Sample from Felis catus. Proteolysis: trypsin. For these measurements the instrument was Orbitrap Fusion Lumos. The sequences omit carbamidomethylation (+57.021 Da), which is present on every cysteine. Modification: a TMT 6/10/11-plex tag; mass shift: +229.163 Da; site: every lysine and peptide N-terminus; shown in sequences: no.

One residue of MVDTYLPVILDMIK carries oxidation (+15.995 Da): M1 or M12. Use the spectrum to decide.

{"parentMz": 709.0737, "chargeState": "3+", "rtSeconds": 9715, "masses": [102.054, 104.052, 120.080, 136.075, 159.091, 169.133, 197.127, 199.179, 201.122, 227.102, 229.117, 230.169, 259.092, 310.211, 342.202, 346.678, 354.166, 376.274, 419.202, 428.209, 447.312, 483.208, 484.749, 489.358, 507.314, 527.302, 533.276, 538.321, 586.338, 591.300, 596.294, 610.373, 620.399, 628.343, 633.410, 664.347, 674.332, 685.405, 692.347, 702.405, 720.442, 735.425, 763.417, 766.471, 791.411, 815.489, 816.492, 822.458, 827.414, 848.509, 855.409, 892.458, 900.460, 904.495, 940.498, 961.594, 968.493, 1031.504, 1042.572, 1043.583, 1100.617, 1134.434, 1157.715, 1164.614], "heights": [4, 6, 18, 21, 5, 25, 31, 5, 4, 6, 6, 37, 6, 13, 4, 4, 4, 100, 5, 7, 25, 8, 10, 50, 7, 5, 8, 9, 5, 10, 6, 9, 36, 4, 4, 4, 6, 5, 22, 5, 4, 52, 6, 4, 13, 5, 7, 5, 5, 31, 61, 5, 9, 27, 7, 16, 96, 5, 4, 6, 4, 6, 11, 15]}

The site is M1, that is, M[Oxidation]VDTYLPVILDMIK. Supporting ion data: y4 at 735.425, b5 at 855.409 and b6 at 968.493. Fit: M1, not M12.

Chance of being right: 0.99
Ions assigned: {"y1 +K": 376.274, "y2 +I": 489.358, "y3 +M": 620.399, "y4 +D": 735.425, "y5 +L": 848.509, "y6 +I": 961.594, "y8 +PV": 1157.715, "b3 +M[Oxidation]VD": 591.300, "b4 +T": 692.347, "b5 +Y": 855.409, "b6 +L": 968.493, "b8 +PV": 1164.614, "b3-CH4SO": 527.302, "b4-H2O": 674.332, "b5-CH4SO": 791.411, "b6-CH4SO": 904.495, "b8-CH4SO": 1100.617, "a5": 827.414, "a6": 940.498, "int(PV-CO)": 169.133, "int(PV)": 197.127, "int(LD-CO)": 201.122, "int(LD)": 229.117, "int(LPV)": 310.211, "int(ILD)": 342.202, "int(PVILD)": 538.321, "immonium M": 104.052, "immonium Y": 136.075, "intact tag": 230.169}